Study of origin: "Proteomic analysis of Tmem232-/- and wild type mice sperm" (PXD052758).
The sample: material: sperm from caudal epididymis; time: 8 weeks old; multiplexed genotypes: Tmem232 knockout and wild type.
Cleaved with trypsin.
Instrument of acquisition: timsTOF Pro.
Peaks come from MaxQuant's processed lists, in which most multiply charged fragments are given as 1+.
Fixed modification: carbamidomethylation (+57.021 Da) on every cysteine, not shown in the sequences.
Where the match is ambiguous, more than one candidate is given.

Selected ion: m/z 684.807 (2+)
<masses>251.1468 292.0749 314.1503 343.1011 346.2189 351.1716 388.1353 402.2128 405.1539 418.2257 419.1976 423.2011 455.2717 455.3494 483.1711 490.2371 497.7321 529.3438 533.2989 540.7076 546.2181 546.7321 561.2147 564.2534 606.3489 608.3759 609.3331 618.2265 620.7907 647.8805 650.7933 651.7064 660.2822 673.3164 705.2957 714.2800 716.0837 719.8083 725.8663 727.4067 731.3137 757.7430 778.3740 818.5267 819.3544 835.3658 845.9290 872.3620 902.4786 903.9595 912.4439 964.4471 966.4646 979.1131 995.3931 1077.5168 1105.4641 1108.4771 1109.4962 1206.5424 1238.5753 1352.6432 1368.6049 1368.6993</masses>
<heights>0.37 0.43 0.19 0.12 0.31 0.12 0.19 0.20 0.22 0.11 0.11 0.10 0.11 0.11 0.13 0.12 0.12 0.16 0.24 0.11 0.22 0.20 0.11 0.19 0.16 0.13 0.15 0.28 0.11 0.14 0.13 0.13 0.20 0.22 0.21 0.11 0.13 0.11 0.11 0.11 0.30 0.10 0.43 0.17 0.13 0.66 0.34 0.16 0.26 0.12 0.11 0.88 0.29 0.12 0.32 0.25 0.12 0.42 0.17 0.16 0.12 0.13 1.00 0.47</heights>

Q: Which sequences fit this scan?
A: MCLWNMDAISK
How sure: very strong, 99%

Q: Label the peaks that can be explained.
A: 292.0749: b2+, 533.2989: y5+, 705.2957: b5+, 778.3740: y7+, 964.4471: y8+, 1368.6049: precursor+

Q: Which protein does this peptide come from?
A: Hsp90 co-chaperone Cdc37-like 1 (Cdc37l1, Q9CZP7), residues 123 to 133.

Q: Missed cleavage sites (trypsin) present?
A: There are none.

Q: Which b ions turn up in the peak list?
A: b2 and b5.

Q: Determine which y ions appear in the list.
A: y5, y7 and y8.